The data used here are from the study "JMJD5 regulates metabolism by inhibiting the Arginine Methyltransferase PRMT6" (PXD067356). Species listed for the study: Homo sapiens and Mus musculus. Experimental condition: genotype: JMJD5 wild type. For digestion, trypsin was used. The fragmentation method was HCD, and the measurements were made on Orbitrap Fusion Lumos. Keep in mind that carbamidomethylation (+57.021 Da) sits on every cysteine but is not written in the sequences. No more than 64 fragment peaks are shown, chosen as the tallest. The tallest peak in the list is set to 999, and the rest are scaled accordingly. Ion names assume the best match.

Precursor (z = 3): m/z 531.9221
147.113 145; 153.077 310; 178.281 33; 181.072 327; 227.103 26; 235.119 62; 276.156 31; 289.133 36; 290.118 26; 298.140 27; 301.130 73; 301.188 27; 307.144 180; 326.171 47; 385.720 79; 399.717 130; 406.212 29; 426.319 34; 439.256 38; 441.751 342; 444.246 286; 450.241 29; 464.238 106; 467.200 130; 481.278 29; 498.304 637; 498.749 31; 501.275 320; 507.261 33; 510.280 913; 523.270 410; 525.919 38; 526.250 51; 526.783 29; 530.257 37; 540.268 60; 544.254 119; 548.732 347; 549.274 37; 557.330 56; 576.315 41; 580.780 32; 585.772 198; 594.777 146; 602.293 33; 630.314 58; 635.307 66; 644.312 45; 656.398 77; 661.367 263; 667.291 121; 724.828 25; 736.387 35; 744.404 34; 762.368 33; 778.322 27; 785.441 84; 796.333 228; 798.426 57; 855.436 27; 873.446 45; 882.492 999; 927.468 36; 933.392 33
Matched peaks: 147.11 (y1+ +K), 307.14 (y2+ +C), 406.21 (y3+ +V), 507.26 (y4+ +T), 667.29 (y5+ +C), 796.33 (y6+ +E), 933.39 (y7+ +H), 467.20 (y7++), 548.73 (y8++ +Y), 498.30 (b4+), 661.37 (b5+ +Y), 798.43 (b6+ +H), 399.72 (b6++), 927.47 (b7+ +E), 464.24 (b7++), 544.25 (b8++ +C), 594.78 (b9++ +T), 644.31 (b10++ +V), 289.13 (y2-H2O+), 290.12 (y2-NH3+), 778.32 (y6-H2O+), 481.28 (b4-NH3+), 585.77 (b9-H2O++), 635.31 (b10-H2O++), 525.92 (p-H2O+++), 526.25 (p-NH3+++)
Rank 1: RLLDYHECTVCK
Reliability: 0.99
Elemental formula: C67H108N20O21S2
Calculated monoisotopic mass: 1592.7439 Da
Share of listed intensity explained: 39%
Bond coverage: 8 of 11
Residues whose order the peaks leave open: R1-D4